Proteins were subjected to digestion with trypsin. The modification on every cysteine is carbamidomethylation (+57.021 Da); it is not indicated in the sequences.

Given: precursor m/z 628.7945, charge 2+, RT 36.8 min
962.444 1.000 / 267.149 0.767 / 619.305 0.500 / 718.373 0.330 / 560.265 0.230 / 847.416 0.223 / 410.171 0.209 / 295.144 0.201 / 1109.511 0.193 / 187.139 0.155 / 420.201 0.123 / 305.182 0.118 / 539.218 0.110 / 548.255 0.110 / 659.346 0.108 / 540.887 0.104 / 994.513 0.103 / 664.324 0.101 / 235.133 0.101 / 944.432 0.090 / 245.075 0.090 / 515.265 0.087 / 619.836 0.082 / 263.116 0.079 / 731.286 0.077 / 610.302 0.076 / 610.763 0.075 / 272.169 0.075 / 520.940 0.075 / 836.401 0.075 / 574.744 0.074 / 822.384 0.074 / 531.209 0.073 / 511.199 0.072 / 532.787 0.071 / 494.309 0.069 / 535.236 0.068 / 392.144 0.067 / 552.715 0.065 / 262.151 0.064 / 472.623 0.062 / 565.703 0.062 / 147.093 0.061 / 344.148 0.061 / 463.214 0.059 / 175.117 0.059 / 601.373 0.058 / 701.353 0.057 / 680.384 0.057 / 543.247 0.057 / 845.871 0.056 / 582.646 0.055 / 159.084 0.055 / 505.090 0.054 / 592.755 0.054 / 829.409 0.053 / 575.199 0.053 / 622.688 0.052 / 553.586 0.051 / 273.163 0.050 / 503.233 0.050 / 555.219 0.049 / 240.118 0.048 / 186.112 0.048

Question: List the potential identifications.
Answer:
* FFDEVAQDTGK (confidence 99%)

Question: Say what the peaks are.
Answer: 962.444 = y9, 267.149 = a2, 619.305 = y6, 718.373 = y7, 847.416 = y8, 410.171 = b3, 295.144 = b2, 1109.511 = y10, 305.182 = y3, 539.218 = b4, 944.432 = y9-H2O, 245.075 = internal-DE, 392.144 = internal-FDE, 701.353 = y7-NH3, 829.409 = y8-H2O